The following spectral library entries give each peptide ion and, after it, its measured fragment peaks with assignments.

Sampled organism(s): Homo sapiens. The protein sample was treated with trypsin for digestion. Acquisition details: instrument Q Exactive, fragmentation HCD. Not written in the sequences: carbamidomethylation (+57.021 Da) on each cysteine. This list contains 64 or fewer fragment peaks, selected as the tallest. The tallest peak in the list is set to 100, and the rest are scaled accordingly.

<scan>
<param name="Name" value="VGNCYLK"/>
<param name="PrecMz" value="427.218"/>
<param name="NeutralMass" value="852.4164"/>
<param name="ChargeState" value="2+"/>
<mass_to_charge>130.086 139.112 147.113 157.098 161.151 173.129 185.117 203.128 214.918 232.928 250.939 260.197 282.290 299.213 332.104 335.037 338.905 362.889 385.560 392.854 408.871 408.952 438.142 583.295 697.335 737.337 754.358</mass_to_charge>
<ab>6 5 8 5 5 17 16 48 16 36 6 6 4 4 5 4 4 5 4 5 6 5 6 5 10 6 100</ab>
<ann>"y1-NH3" "" "y1" "b2" "" "" "" "" "" "" "" "y2" "" "" "GNC internal" "" "" "" "" "" "" "" "NCY internal" "y4" "y5" "y6-NH3" "y6"</ann>
</scan>
Match confidence: 99%

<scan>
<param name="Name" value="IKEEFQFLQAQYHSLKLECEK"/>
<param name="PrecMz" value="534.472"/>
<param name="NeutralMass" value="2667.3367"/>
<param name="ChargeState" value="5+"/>
<mass_to_charge>130.086 131.117 136.075 147.112 183.075 200.102 231.114 233.163 240.133 242.148 244.164 261.158 276.131 301.128 310.176 311.133 332.685 415.180 436.181 439.226 473.221 485.781 500.276 502.581 503.762 539.265 539.596 545.269 562.249 563.285 565.224 571.281 572.293 582.963 583.302 611.302 647.337 653.823 662.309 664.369 668.996 678.309 680.310 689.321 700.342 708.847 709.342 717.853 735.851 744.354 753.371 758.370 775.396 799.882 800.381 806.404 808.395 808.888 817.399 873.942 919.487 922.464 1006.518 1143.578</mass_to_charge>
<ab>9 12 16 15 8 15 9 52 9 21 15 14 10 10 18 11 9 11 18 9 8 10 14 13 10 53 100 10 10 14 16 14 29 13 15 10 17 27 16 10 8 30 8 9 9 13 23 15 9 12 96 10 20 9 10 16 25 70 45 14 11 16 26 14</ab>
<ann>"y1-NH3" "" "Imm-Y" "y1" "" "QA internal" "" "FL-CO internal" "" "LQ internal" "" "FL internal" "FQ internal" "YH internal" "" "" "" "" "y3" "" "" "" "" "y12^3" "y8^2" "" "" "y13^3" "" "y9-H2O^2" "y4" "" "y9^2" "y14^3" "y14^3 iso1" "" "b5" "y10^2" "" "" "" "y5" "" "" "" "y11-H2O^2" "y11-NH3^2" "y11^2" "" "" "y12^2" "b6-NH3" "b6" "" "" "y6" "y13-H2O^2" "y13-NH3^2" "y13^2" "y14^2" "y7" "b7" "y8" "y9"</ann>
</scan>
Match confidence: 99%

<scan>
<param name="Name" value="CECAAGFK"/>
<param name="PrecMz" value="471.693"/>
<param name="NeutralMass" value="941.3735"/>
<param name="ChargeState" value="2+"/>
<mass_to_charge>130.086 133.043 136.076 142.982 146.143 147.112 175.118 199.053 199.071 244.074 245.058 262.085 272.069 273.054 276.170 290.080 294.181 303.113 343.107 349.962 351.202 408.177 422.239 450.111 462.688 479.206 493.276 519.011 636.288 653.305 730.371 764.347 782.357 927.279</mass_to_charge>
<ab>35 53 7 6 6 41 7 38 13 10 6 64 10 8 7 25 14 9 11 6 50 8 39 11 25 8 48 8 8 100 13 29 36 8</ab>
<ann>"y1-NH3" "a1" "" "" "" "y1" "" "" "" "" "" "a2" "b2-H2O" "" "y2-H2O" "b2" "y2" "CAA internal" "" "" "y3" "" "y4" "b3" "precursor-H2O^2" "" "y5" "" "" "y6" "" "" "" ""</ann>
</scan>
Match confidence: 99%